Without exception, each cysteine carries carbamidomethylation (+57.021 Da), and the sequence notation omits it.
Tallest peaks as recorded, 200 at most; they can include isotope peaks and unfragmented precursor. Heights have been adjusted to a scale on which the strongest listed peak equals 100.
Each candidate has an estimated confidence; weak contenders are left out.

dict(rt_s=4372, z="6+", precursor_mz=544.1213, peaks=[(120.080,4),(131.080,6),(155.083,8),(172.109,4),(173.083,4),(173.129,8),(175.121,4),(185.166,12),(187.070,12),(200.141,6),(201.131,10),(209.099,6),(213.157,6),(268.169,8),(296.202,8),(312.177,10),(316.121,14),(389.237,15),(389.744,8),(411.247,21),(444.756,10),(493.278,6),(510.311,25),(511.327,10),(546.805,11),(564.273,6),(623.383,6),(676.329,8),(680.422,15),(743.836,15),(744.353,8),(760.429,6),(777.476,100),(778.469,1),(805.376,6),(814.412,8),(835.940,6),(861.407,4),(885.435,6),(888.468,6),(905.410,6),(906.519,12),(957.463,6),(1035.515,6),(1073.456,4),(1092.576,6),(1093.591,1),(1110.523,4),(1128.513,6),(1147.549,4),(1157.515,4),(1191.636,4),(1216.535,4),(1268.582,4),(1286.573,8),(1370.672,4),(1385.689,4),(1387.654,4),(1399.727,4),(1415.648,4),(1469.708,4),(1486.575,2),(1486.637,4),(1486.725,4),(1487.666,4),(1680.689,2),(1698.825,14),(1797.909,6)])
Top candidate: VITVEDHYKEGGLGEAVLSAVGEEPGIVVHR (90%)
Formula: C144H231N39O47
Bond coverage: 14 of 30
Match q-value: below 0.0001
Measured neutral mass: 3258.684 Da
Stretches of unproven order: V1-I2, T3-Y8, K9-E15, L18-A20, G22-E23, G26-I27
Labelled peaks: 175.121 -> y1; 185.166 -> a2; 187.070 -> int. EG; 213.157 -> b2; 296.202 -> b3-H2O; 312.177 -> y2; 389.237 -> y7++; 411.247 -> y3; 444.756 -> y8-H2O++; 510.311 -> y4; 680.422 -> y6; 777.476 -> y7; 814.412 -> b15++; 906.519 -> y8; 957.463 -> b8; 1092.576 -> y10; 1191.636 -> y11; 1698.825 -> b16; 1797.909 -> b17

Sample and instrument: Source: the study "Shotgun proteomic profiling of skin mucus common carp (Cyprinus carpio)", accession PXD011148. Species sampled: Cyprinus carpio. The digestion used trypsin. The peptides were measured on TripleTOF 5600.